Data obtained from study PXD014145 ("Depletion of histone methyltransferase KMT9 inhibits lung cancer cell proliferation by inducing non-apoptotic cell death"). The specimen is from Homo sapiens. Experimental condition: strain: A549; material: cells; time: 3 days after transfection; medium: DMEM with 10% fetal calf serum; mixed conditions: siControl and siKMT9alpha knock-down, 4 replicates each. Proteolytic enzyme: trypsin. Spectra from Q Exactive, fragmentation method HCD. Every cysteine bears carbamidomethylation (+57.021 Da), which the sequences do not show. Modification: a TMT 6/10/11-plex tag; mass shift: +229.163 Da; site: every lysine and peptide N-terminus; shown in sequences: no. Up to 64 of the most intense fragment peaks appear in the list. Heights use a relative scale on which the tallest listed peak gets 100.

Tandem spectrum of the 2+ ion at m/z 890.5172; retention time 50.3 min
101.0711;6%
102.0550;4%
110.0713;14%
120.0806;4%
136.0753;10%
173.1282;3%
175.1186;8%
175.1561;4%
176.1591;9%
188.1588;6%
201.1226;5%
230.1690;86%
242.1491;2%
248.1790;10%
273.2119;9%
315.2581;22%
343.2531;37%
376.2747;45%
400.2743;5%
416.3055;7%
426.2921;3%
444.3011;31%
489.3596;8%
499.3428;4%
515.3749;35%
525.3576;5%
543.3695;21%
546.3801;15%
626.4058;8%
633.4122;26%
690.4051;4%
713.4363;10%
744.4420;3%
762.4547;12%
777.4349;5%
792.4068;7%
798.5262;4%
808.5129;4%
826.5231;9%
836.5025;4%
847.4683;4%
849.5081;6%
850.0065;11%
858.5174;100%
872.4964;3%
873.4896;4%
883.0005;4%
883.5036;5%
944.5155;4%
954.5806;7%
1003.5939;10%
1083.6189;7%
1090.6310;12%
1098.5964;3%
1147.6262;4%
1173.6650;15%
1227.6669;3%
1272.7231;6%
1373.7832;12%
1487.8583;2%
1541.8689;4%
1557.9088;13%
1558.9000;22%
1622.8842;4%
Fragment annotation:
376.27  y1
489.36  y2
546.38  y3
633.41  y4
762.45  y5
1003.59  y7
1090.63  y8
343.25  b1
444.30  b2
543.37  b3
690.41  b4
777.43  b5
1147.63  b8
744.44  y5-H2O
873.49  y6-NH3
1173.67  y9-CH4SO
1373.78  y11-CH4SO
426.29  b2-H2O
525.36  b3-H2O
626.41  b4-CH4SO
713.44  b5-CH4SO
826.52  b6-CH4SO
954.58  b7-CH4SO
1083.62  b8-CH4SO
315.26  a1
416.31  a2
515.37  a3
858.52  parent-CH4SO++
173.13  internal TV-CO
201.12  internal TV
242.15  internal LQ
101.07  imm Q
102.06  imm E
230.17  intact tag
Call: LTVM[+15.9949]SLQESGLK (confidence 99%)
PTMs: oxidation on M4
Explained intensity: 75%
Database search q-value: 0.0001
Protein: Filamin-B (FLNB, O75369)